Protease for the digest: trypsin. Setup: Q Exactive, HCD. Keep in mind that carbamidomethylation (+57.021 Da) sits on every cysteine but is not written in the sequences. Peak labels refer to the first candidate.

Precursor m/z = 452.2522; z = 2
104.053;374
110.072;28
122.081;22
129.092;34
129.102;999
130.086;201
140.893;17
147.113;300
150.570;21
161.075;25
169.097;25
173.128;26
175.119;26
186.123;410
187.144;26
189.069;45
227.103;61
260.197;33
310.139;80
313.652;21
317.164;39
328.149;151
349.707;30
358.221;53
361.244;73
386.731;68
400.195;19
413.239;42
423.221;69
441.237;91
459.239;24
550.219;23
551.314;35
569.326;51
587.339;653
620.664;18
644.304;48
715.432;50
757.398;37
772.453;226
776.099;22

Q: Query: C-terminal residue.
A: Lysine, written K.

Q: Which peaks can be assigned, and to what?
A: 147.113 y1, 260.197 y2, 361.244 y3, 587.339 y5, 715.432 y6, 358.221 y6++, 772.453 y7, 386.731 y7++, 189.069 b2, 317.164 b3, 644.304 b6, 129.102 y1-H2O, 130.086 y1-NH3, 569.326 y5-H2O, 349.707 y6-NH3++, 313.652 b6-H2O++, 161.075 a2, 186.123 internal GK, 227.103 internal PE, 310.139 internal PET-H2O, 328.149 internal PET, 441.237 internal PETI, 104.053 imm. M

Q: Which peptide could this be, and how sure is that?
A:
- MGKPETIK | confident

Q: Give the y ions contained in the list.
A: y1, y2, y3, y5, y6 and y7.

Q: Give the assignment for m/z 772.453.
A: m/z 772.453 is assigned as y7, that is, the last 7 residues (GKPETIK), charge 1+.

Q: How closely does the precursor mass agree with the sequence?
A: The m/z should be 452.2520 in theory, so the error is +0.3 ppm.

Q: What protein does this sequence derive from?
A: Integrin beta (LOC106583976, A0ABM3DH16), residues 437 to 444; it is shared, with other genes numbering 2.